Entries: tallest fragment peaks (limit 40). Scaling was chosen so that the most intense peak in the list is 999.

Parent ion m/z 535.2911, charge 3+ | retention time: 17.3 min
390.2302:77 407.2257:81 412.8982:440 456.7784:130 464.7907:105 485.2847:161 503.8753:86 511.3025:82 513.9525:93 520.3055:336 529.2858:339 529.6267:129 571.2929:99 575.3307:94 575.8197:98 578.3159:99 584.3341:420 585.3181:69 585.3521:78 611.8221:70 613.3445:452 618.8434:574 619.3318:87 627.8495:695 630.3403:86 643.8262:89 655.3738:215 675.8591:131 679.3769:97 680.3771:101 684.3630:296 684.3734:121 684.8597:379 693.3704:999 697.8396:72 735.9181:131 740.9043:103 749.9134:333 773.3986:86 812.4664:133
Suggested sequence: RQSLQKAVQQSMLS, high, 99%
Chemical formula: C66H118N22O22S
Theoretical neutral mass: 1602.8512 Da
Error: +0.2 ppm
Share of listed intensity explained: 67%
Measured neutral mass: 1602.851 Da
Stretches of unproven order: R1-L4, K6-Q9
Peak assignments: {"693.3704": "b12++", "627.8495": "b11++", "618.8434": "b11-H2O++", "613.3445": "b5", "584.3341": "b10++", "684.8597": "b12-NH3++", "529.2858": "p-H2O+++", "520.3055": "b9++", "749.9134": "b13++", "684.3630": "b12-H2O++", "485.2847": "b4", "740.9043": "b13-H2O++", "575.8197": "b10-NH3++", "575.3307": "b10-H2O++", "619.3318": "b11-NH3++", "511.3025": "b9-H2O++", "585.3521": "a5"}

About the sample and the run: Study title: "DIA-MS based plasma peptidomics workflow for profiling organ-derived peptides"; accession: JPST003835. In terms of species, the sample is from Mus musculus. Experimental condition: material: kidney; extract: endogenous peptide extract. Digestion enzyme: none used. What were the spectra measured on? timsTOF HT.